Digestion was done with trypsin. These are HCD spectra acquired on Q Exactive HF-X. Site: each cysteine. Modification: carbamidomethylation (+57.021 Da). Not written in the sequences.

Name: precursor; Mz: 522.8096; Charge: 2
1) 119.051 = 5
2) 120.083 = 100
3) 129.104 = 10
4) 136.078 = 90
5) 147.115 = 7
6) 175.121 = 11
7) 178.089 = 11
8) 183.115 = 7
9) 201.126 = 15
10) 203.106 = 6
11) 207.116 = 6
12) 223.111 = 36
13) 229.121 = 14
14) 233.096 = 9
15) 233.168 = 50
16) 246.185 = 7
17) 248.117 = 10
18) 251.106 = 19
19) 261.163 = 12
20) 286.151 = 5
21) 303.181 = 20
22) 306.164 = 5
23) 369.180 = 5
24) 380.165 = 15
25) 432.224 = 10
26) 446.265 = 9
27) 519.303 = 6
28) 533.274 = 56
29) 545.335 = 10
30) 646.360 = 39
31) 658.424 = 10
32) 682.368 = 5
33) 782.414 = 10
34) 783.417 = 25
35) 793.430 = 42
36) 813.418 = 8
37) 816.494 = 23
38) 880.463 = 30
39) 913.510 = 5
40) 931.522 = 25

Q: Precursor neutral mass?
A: Taking the proton mass 1.00728 off the m/z and then multiplying by 2 gives 1043.605 Da.

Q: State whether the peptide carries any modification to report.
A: No, nothing to report.

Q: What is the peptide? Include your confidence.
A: IDGTLVAEVK
Probability: 0.99

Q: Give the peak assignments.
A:
129.104,y1-H2O
147.115,y1
201.126,a2
229.121,b2
246.185,y2
369.180,b4-H2O
446.265,y4
545.335,y5
658.424,y6
816.494,y8
913.510,y9-H2O
931.522,y9
Further peaks fit a co-eluting peptide: YSFLTEQR, charge 2, m/z 522.27; its peaks: y1 175.121, b2 251.106, y2 303.181, y3 432.224, y4 533.274, y5 646.360, y6 793.430, y7 880.463